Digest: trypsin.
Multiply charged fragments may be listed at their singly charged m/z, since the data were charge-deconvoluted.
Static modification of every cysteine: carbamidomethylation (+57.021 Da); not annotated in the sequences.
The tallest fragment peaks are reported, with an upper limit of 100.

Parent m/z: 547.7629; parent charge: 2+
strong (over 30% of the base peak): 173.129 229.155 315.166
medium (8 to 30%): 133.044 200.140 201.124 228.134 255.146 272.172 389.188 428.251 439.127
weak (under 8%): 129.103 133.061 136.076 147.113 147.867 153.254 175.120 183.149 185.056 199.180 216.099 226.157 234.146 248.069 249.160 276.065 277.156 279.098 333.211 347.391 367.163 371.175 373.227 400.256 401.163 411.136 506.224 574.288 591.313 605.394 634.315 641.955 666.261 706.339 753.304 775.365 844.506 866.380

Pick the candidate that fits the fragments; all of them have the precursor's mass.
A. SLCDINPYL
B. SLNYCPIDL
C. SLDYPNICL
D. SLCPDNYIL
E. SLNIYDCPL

E (SLNIYDCPL). Matched b and y ions by option: 1 for A, 2 for B, 1 for C, 1 for D and 8 for E.

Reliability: 0.99
Annotation:
133.044: imm C(cam)
136.076: imm Y
173.129: a2
200.140: int. LN-CO
201.124: b2
228.134: int. LN
229.155: y2
248.069: int. DC-CO
249.160: int. IY-CO
276.065: int. DC
277.156: int. IY
279.098: int. YD
315.166: b3
371.175: y3-H2O
389.188: y3
400.256: a4
428.251: b4
439.127: int. YDC
506.224: int. NIYD
574.288: b5-NH3
591.313: b5
706.339: b6
866.380: b7